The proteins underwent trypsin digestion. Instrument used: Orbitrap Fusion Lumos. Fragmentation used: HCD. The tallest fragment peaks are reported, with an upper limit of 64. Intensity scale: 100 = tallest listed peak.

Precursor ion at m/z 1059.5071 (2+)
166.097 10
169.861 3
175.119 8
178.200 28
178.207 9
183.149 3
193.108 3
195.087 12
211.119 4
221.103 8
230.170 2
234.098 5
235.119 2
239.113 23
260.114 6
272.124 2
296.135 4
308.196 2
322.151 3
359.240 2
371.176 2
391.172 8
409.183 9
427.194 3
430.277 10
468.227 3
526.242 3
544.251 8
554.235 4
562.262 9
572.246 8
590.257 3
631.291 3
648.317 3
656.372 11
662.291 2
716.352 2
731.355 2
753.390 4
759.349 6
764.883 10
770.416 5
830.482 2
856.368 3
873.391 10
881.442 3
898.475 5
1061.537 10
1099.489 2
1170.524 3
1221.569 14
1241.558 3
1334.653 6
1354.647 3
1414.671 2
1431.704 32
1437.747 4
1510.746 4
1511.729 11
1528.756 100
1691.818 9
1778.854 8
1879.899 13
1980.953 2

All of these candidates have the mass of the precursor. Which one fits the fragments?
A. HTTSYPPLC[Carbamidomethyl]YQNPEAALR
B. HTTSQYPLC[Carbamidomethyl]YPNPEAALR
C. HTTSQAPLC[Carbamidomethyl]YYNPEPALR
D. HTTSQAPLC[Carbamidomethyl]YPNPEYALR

Option A.

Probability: 99%
Fragment ions: 175.119 is y(1); 211.119 is a(2); 221.103 is b(2)-H2O; 239.113 is b(2); 272.124 is EAA internal; 308.196 is PPL internal; 322.151 is b(3)-H2O; 359.240 is y(3); 371.176 is PLC[Carbamidomethyl] internal; 409.183 is b(4)-H2O; 427.194 is b(4); 430.277 is y(4); 468.227 is PPLC[Carbamidomethyl] internal; 562.262 is a(5); 572.246 is b(5)-H2O; 590.257 is b(5); 631.291 is PPLC[Carbamidomethyl]Y internal; 656.372 is y(6); 662.291 is PLC[Carbamidomethyl]YQ internal; 716.352 is y(12)++; 753.390 is y(7)-NH3; 759.349 is PPLC[Carbamidomethyl]YQ internal; 764.883 is y(13)++; 770.416 is y(7); 881.442 is y(8)-NH3; 898.475 is y(8); 1061.537 is y(9); 1221.569 is y(10); 1334.653 is y(11); 1414.671 is y(12)-NH3; 1431.704 is y(12); 1510.746 is y(13)-H2O; 1511.729 is y(13)-NH3; 1528.756 is y(13); 1691.818 is y(14); 1778.854 is y(15); 1879.899 is y(16); 1980.953 is y(17)